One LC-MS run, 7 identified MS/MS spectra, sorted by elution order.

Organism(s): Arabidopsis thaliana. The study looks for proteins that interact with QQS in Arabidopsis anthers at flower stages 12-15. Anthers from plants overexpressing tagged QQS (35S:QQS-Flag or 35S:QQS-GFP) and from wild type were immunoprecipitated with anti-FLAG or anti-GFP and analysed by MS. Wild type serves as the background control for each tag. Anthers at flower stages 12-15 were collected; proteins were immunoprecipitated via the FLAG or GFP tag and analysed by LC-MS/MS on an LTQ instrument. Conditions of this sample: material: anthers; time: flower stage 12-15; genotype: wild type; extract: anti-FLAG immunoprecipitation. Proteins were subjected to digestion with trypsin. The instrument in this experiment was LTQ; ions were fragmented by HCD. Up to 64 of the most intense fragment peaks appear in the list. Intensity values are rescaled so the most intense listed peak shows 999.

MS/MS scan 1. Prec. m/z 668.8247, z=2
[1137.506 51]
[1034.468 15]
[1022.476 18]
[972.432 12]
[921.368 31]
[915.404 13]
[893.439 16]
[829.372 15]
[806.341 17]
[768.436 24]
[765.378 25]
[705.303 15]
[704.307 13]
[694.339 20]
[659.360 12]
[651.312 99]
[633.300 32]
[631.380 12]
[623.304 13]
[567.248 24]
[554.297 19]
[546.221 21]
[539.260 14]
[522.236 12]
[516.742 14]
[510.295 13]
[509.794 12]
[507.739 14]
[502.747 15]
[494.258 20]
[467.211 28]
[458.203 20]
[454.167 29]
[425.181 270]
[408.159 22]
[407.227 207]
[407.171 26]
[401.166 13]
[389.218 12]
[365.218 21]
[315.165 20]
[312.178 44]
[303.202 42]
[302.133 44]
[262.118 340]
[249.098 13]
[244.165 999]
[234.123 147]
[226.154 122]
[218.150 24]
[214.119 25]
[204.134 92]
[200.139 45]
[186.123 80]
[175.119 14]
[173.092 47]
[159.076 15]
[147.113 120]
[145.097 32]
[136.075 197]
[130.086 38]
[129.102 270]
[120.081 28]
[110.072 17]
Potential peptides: {"AKDEQAAEEFAK": "90%"}
Precursor mass error: +3.1 ppm; Share of listed intensity explained: 19%; Order not fixed by the main ion series: none
Ion assignments: 120.081 = immonium F | 129.102 = y1-H2O | 130.086 = y1-NH3 | 147.113 = y1 | 200.139 = b2 | 218.150 = y2 | 315.165 = b3 | 365.218 = y3 | 494.258 = y4 | 623.304 = y5 | 633.300 = y11²⁺ | 694.339 = y6 | 765.378 = y7 | 893.439 = y8 | 972.432 = b9 | 1022.476 = y9 | 1137.506 = y10

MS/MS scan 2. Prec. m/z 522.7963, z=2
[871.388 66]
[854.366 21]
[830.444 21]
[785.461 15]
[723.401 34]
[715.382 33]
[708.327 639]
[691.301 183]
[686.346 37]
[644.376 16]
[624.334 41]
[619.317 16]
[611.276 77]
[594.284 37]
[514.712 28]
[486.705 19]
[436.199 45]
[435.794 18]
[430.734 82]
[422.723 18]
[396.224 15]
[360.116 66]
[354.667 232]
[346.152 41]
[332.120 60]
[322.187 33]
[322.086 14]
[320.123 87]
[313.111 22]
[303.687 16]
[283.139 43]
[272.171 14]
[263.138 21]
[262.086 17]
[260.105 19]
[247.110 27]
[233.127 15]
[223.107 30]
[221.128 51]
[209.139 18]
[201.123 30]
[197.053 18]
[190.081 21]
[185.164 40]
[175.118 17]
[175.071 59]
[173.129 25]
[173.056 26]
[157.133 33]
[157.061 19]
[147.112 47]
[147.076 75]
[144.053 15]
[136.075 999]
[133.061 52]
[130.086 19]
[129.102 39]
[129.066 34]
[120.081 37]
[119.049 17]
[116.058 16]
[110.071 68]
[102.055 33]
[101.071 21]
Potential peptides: {"AIHVVSSGFK": "90%"}
Precursor mass error: +1.6 ppm; Share of listed intensity explained: 11%; Order not fixed by the main ion series: A1-I2, S6-F9
Ion assignments: 110.071 = immonium H | 120.081 = immonium F | 129.102 = y1-H2O | 130.086 = y1-NH3 | 147.112 = y1 | 157.133 = a2 | 263.138 = y5²⁺ | 322.187 = b3 | 430.734 = y8²⁺ | 624.334 = y6 | 723.401 = y7

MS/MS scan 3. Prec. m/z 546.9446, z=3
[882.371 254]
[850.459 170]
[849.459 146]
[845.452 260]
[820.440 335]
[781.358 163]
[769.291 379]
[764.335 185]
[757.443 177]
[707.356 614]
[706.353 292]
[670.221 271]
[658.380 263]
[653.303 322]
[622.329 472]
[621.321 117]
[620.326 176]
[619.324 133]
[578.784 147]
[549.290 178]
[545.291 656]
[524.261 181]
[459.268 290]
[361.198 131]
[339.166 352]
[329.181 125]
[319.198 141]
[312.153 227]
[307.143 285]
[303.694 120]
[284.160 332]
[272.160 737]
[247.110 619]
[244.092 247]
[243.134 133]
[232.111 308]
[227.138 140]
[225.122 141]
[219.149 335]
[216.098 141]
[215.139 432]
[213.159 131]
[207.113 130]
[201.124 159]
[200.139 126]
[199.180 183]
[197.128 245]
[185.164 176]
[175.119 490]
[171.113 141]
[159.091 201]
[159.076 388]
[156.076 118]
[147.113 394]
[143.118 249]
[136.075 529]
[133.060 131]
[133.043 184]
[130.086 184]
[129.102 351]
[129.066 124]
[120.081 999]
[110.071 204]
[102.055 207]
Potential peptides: {"C[Carbamidomethyl]HQDEVLVLPETAK": "99%"}
Precursor mass error: +2.2 ppm; Share of listed intensity explained: 23%; Protein's organism: Arabidopsis thaliana; Order not fixed by the main ion series: C1-E5, P10-E11, T12-A13
Ion assignments: 102.055 = immonium E | 110.071 = immonium H | 129.102 = y1-H2O | 130.086 = y1-NH3 | 133.043 = a1 | 147.113 = y1 | 200.139 = y2-H2O | 201.124 = y2-NH3 | 319.198 = y3 | 545.291 = y5 | 658.380 = y6 | 670.221 = b5 | 757.443 = y7 | 769.291 = b6 | 882.371 = b7

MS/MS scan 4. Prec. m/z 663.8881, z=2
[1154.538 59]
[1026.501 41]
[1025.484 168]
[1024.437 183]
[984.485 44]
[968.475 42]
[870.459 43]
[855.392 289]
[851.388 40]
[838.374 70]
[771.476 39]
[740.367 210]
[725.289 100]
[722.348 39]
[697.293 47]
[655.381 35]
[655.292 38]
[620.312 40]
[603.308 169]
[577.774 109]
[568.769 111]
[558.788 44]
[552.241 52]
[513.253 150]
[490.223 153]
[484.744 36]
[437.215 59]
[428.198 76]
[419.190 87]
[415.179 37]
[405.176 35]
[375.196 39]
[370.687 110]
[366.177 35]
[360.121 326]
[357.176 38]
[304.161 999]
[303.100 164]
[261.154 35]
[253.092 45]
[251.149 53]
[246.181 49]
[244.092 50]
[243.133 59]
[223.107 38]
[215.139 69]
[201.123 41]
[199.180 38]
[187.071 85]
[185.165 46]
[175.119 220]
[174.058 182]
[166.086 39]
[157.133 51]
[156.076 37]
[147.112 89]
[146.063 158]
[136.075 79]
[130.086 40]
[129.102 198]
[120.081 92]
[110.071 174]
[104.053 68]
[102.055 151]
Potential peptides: {"KAENIVALLNNK": "90%"}
Precursor mass error: -3.8 ppm; Share of listed intensity explained: 10%; Order not fixed by the main ion series: K1-I5, A7-L9
Ion assignments: 102.055 = immonium E | 129.102 = y1-H2O | 130.086 = y1-NH3 | 147.112 = y1 | 261.154 = y2 | 375.196 = y3 | 655.381 = b6 | 771.476 = y7

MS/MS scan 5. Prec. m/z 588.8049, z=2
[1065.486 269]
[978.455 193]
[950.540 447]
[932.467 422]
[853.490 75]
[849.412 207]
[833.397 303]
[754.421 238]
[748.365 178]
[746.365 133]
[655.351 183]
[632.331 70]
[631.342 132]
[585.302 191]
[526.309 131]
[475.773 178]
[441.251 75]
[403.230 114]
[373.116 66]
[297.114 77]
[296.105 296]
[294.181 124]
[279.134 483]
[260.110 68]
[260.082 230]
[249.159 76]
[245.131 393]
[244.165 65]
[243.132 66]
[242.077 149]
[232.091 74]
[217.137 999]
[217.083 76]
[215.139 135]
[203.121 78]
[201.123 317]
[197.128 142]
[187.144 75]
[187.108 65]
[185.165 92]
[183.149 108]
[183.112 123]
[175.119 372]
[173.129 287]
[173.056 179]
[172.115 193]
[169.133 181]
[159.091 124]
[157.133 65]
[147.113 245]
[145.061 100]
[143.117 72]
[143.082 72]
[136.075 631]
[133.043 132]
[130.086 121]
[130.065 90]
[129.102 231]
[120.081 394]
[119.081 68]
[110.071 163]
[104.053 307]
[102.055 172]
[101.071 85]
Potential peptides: {"MIVSDLDLDR": "90%"}
Precursor mass error: +8.2 ppm; Share of listed intensity explained: 26%; Protein's organism: Arabidopsis thaliana; Order not fixed by the main ion series: M1-I2, L6-D7, L8-D9
Ion assignments: 104.053 = immonium M | 175.119 = y1 | 217.137 = a2 | 245.131 = b2 | 403.230 = y3 | 631.342 = y5 | 746.365 = y6 | 833.397 = y7 | 932.467 = y8
Probably co-isolated: DGSMVC[Carbamidomethyl]YPVVETIHR, 3+, precursor 588.28. Ions: 173.056 = b2 | 526.309 = y4 | 655.351 = y5 | 754.421 = y6 | 853.490 = y7 | 950.540 = y8

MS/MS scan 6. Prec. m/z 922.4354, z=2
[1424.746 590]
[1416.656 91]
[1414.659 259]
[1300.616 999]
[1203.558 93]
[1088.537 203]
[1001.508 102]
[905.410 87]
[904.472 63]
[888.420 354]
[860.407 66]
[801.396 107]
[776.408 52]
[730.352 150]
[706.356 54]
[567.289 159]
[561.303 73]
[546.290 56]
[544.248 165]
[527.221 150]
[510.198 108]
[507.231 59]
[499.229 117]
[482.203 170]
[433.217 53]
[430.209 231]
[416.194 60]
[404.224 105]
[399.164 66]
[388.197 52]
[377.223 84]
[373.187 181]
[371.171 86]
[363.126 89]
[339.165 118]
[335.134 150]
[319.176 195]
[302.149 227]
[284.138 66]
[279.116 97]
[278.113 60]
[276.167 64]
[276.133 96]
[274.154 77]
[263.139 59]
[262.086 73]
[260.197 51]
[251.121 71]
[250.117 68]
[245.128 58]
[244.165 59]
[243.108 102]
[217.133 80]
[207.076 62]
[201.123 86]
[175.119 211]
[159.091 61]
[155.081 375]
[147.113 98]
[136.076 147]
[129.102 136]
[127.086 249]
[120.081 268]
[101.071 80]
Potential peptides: {"GPFQNPDSISAYYQTR": "99%"}
Precursor mass error: +1.4 ppm; Share of listed intensity explained: 61%; Order not fixed by the main ion series: G1-P2
Ion assignments: 101.071 = immonium Q | 120.081 = immonium F | 127.086 = a2 | 136.076 = immonium Y | 155.081 = b2 | 175.119 = y1 | 201.123 = int SI | 217.133 = int PF-CO | 243.108 = int QN | 245.128 = int PF | 274.154 = a3 | 276.133 = int FQ | 276.167 = y2 | 284.138 = b3-H2O | 302.149 = b3 | 373.187 = int PFQ | 404.224 = y3 | 430.209 = b4 | 527.221 = b5-NH3 | 544.248 = b5 | 567.289 = y4 | 730.352 = y5 | 801.396 = y6 | 888.420 = y7 | 1001.508 = y8 | 1088.537 = y9 | 1203.558 = y10 | 1300.616 = y11 | 1414.659 = y12

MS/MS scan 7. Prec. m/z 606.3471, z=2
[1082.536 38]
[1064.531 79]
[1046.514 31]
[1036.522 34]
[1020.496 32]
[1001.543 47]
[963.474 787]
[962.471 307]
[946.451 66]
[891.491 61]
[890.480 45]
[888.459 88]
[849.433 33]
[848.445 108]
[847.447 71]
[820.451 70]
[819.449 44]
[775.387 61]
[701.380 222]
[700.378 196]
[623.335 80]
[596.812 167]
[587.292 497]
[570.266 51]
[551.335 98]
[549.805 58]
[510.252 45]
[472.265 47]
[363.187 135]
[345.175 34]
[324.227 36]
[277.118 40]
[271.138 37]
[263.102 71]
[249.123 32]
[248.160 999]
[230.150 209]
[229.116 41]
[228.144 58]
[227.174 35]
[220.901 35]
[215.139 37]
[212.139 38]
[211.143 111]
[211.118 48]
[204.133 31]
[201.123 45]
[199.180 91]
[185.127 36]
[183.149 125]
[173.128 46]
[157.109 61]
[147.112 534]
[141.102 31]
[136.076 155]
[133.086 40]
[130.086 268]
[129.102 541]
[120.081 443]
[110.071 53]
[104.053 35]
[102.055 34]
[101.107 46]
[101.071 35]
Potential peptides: {"LPIIDLSSPEK": "95%"}
Precursor mass error: -1.0 ppm; Share of listed intensity explained: 24%; Order not fixed by the main ion series: D5-E10
Ion assignments: 101.107 = immonium K | 102.055 = immonium E | 129.102 = y1-H2O | 130.086 = y1-NH3 | 147.112 = y1 | 183.149 = a2 | 211.143 = b2 | 324.227 = b3 | 549.805 = y10²⁺ | 775.387 = y7 | 888.459 = y8 | 1001.543 = y9